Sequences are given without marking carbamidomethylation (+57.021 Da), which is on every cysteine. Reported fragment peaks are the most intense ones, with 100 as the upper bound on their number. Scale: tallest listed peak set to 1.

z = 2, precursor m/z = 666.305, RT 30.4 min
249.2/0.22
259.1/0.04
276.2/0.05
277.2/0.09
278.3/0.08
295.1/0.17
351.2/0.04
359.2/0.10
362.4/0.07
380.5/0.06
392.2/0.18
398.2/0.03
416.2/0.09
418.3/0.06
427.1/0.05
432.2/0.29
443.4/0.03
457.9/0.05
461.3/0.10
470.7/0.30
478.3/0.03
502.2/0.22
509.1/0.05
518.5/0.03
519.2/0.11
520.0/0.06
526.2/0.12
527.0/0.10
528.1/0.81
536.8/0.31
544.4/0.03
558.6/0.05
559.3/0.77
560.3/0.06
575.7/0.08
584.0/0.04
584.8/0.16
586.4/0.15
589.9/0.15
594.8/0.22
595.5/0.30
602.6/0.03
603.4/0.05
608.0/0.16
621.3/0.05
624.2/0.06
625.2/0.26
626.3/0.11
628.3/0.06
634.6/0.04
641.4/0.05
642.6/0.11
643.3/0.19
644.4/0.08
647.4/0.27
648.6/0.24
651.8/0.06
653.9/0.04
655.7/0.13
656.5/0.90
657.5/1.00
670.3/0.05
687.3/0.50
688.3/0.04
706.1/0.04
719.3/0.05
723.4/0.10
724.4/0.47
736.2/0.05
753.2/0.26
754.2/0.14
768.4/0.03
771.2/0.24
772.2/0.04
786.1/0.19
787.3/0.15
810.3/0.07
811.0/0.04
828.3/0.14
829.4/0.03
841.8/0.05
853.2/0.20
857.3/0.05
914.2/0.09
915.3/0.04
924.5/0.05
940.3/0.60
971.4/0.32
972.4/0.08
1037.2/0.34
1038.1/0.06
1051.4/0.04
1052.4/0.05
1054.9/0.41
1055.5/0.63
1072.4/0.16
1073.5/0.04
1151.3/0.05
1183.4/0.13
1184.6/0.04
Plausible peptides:
1. YLDSEEYHNR[Label:13C(6)] (99%)
Modified residues: a heavy SILAC label on R10 | Formula: C51[13C]6H80N16O21 | Calculated monoisotopic mass: 1330.5885 Da | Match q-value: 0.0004 | Protein: Small ribosomal subunit protein mS40 (Mrps18b, Q99N84) | Protein positions: 56-65 | Taxon: Mus musculus | Residues the ladder does not order: N9-R10
Explained peaks:
precursor-H2O++: 657.5
y8++: 528.1
y8+: 1055.5
y7+: 940.3
y5+: 724.4
b8+: 1037.2
y7++: 470.7
y4+: 595.5
y3+: 432.2
a2+: 249.2
y6+: 853.2
b3+: 392.2
y2+: 295.1
y9++: 584.8
b5+: 608.0
b8++ or y8-H2O++: 519.2
b4-H2O+: 461.3
b2+: 277.2
b8+ 13C: 1038.1
b6-H2O+: 719.3
b2-H2O+: 259.1

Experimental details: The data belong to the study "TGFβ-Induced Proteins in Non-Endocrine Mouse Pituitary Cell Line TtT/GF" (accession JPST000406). Sample from Mus musculus. Conditions of this sample: strain: TtT/GF; material: cultured cells; silac mix: vehicle (light) and SB431542 TGFβ receptor I inhibitor (heavy); fraction: fraction 4. Digestion: trypsin. Acquired on LTQ Orbitrap. MS2 resolution: low (0.5 m/z tolerance).